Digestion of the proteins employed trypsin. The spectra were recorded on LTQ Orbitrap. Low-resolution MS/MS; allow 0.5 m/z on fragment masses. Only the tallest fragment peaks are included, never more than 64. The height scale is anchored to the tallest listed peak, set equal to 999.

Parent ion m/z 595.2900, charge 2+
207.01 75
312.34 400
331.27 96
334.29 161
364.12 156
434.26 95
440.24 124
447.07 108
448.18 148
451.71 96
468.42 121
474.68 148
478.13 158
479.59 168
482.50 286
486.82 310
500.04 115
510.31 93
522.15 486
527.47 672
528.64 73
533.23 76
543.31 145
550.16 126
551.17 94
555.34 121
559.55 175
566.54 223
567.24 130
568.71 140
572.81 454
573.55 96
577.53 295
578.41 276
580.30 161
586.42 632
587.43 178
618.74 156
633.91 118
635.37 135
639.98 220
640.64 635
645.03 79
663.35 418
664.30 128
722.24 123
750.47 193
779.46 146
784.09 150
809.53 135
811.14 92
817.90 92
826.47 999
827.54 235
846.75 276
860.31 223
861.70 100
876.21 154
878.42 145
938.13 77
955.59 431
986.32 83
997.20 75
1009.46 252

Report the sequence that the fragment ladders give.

Precursor (2+) at m/z 595.2900: neutral mass 1188.565 Da.

y ladder, starting at 19.018 for water plus a proton, read from the C-terminus:
y2 312.34: +293.32 = a gap, perhaps H + R
y3 440.24: +127.90 = K/Q
y4 527.47: +87.23 = S
y5 640.64: +113.17 = L/I
y6 826.47: +185.83 = W
y7 955.59: +129.12 = E
End of the y ladder to MH+: 233.98 = a gap, perhaps A + Y, or F + S, or H + P, or M(+15.99) + S

b series, read from the N-terminus, starting from a proton (1.007):
b? 364.12: +363.11 = an unread stretch
b? 550.16: +186.04 = W
b? 663.35: +113.19 = L/I
b? 750.47: +87.12 = S
b? 878.42: +127.95 = K/Q
b? 1009.46: +131.04 = M
End of the b ladder to MH+ - H2O: 162.10 = an unread stretch

These steps get as far as [233.98 Da]EWLS(K/Q)M[162.10 Da], leaving the gaps open. I and L are not distinguished.

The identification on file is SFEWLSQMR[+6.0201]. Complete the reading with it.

SF accounts for the 233.98 gap (calc. 234.100).
R[+6.0201] accounts for the 162.10 gap (calc. 162.121).
The whole peptide comes to 1188.569 Da, against 1188.565 measured.

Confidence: confident
Explained peaks: a2 (207.01) | y2 (312.34) | b3 (364.12) | y3 (440.24) | y4-NH3 (510.31) | y4 (527.47) | y4 iso1 (528.64) | b4-NH3 (533.23) | b4 (550.16) | precursor-H2O(2+) (586.42) | y5 (640.64) | b5 (663.35) | b5 iso1 (664.30) | b6 (750.47) | y6-NH3 (809.53) | y6 (826.47) | y6 iso1 (827.54) | b7 (878.42) | y7 (955.59) | b8 (1009.46)